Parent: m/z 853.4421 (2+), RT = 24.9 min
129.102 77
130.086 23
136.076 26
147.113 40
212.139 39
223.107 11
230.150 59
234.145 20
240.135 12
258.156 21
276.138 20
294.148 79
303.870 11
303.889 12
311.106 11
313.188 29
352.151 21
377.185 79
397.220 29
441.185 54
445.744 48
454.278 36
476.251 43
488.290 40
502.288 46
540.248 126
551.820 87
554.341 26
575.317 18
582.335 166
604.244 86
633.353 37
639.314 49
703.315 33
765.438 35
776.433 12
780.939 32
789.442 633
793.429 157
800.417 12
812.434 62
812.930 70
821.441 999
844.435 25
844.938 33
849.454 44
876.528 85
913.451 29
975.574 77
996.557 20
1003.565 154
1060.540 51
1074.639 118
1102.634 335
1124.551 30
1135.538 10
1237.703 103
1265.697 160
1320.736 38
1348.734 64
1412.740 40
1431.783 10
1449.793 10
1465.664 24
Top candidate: RTPVQPNPIVYM[+15.9949]M[+15.9949]K
ID confidence: very high, 99%
Modifications: oxidation on M12 and oxidation on M13
Calculated monoisotopic mass: 1704.8691 Da
Precursor error: +0.3 ppm
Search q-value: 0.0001
Protein: NADH dehydrogenase [ubiquinone] 1 beta subcomplex subunit 10 (NDUFB10, O96000)
Species: Homo sapiens
Fragment matches:
147.113: y1
294.148: y2
441.185: y3
604.244: y4
703.315: y5
913.451: y7
1124.551: y9
258.156: b2
454.278: b4
582.335: b5
793.429: b7
397.220: b7²⁺
445.744: b8²⁺
1003.565: b9
502.288: b9²⁺
1102.634: b10
551.820: b10²⁺
1265.697: b11
633.353: b11²⁺
1412.740: b12
129.102: y1-H2O
130.086: y1-NH3
230.150: y2-CH4SO
276.138: y2-H2O
377.185: y3-CH4SO
540.248: y4-CH4SO
639.314: y5-CH4SO
849.454: y7-CH4SO
1348.734: b12-CH4SO
554.341: a5
765.438: a7
975.574: a9
1074.639: a10
1237.703: a11
821.441: prec-CH4SO²⁺
844.435: prec-H2O²⁺
844.938: prec-NH3²⁺
136.076: imm. Y

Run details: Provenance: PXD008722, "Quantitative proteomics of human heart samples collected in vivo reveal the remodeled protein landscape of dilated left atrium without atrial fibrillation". The sample was sourced from Homo sapiens. The sample: material: right atrium biopsy; clinical group: mitral valve regurgitation; fraction: 5. The protease used was trypsin. The measurements used Q Exactive as the mass spectrometer and HCD for fragmentation.